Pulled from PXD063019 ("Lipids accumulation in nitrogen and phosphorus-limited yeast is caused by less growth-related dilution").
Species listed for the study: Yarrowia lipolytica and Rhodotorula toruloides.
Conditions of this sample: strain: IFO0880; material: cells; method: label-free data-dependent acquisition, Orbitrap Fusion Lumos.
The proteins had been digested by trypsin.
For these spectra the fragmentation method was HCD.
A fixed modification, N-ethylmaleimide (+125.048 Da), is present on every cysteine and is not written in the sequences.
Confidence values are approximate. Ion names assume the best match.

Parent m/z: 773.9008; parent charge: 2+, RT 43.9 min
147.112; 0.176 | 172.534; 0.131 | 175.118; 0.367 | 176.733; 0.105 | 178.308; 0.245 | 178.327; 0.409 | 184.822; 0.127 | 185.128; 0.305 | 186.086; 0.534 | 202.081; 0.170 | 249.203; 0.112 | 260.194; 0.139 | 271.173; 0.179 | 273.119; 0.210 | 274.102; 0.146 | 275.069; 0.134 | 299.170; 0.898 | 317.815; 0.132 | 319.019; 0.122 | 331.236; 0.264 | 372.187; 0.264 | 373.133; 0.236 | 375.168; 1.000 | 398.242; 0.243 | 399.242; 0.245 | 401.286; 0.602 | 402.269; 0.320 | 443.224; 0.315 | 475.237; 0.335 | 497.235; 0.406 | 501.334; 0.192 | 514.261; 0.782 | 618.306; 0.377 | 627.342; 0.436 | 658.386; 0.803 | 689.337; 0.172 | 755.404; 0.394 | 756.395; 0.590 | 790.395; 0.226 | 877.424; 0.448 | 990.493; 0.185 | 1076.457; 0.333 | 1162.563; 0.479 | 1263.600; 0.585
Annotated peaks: y1 (147.112); y6 (618.306); y7 (689.337); y8 (790.395); y9 (877.424); y10 (990.493); y12 (1162.563); y13 (1263.600); b2 (185.128)
Peptide: ALVTGDISTAPSGETK
Chance of being right: 99%
PTMs: none | Molecular formula: C65H111N17O26 | Calculated mass: 1545.7886 Da | Backbone bonds with an ion: 9 of 15 | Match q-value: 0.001 | Observed mass: 1545.787 Da